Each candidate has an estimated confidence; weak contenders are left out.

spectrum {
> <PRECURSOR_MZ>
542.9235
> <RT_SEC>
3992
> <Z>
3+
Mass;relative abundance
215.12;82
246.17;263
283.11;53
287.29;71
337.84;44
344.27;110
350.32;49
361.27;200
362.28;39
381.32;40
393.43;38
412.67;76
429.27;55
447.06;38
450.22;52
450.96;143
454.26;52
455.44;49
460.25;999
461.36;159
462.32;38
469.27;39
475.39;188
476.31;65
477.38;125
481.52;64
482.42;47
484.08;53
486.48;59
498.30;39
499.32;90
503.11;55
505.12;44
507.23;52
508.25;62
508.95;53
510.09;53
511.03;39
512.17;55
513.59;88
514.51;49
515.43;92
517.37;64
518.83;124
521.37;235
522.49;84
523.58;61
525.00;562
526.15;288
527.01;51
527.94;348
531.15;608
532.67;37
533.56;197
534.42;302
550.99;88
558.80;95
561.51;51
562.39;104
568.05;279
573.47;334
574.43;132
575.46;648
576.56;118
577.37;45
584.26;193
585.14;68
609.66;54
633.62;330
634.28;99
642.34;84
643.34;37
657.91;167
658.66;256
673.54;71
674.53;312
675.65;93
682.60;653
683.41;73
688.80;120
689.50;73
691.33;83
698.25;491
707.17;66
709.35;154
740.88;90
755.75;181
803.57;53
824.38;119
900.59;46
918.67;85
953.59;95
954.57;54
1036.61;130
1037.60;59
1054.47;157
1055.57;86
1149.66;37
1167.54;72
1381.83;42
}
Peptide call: VDEMSFDETLVDVK (near certain)
Calculated mass: 1625.7495 Da
Precursor mass error: -0.5 ppm
Matched intensity: 55%
Cleavages seen: 12 of 13
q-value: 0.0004
Source protein: Ig-like domain (Group 3) (SAMN02745229_03264, A0A1M6C3D4)
Taxon: Butyrivibrio fibrisolvens
Observed mass: 1625.749 Da
Residues the ladder does not order: V1-D2
Fragment assignments:
* 460.25 = y4
* 682.60 = b12-H2O++
* 575.46 = b10-H2O++
* 527.94 = b9++
* 573.47 = y5
* 633.62 = b11++ or y11-H2O++
* 674.53 = y6
* 568.05 = y10-H2O++
* 246.17 = y2
* 361.27 = y3
* 533.56 = y9++
* 584.26 = b10++
* 475.39 = b4
* 461.36 = y4 M+1
* 1054.47 = b9
* 709.35 = b6
* 450.96 = y8-H2O++
* 574.43 = y5 M+1
* 477.38 = b8++
* 518.83 = b9-H2O++
* 824.38 = b7
* 344.27 = b3 or y3-NH3
* 562.39 = b5
* 953.59 = b8
* 675.65 = y6 M+1
* 740.88 = b13++
* 1055.57 = b9 M+1
* 918.67 = y8
* 642.34 = y11++
* 691.33 = b12++ or b6-H2O
* 215.12 = b2
* 412.67 = b7++
* 1167.54 = b10
* 287.29 = y5++
* 707.17 = y12++
* 476.31 = b4 M+1
* 954.57 = b8 M+1
* 803.57 = y7
* 337.84 = y6++
* 1381.83 = b12
* 362.28 = y3 M+1

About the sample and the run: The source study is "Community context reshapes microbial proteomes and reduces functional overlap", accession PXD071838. Digestion enzyme: trypsin. Ion dissociation was performed by CID. Fragments were measured at unit resolution, so match them within 0.5 m/z.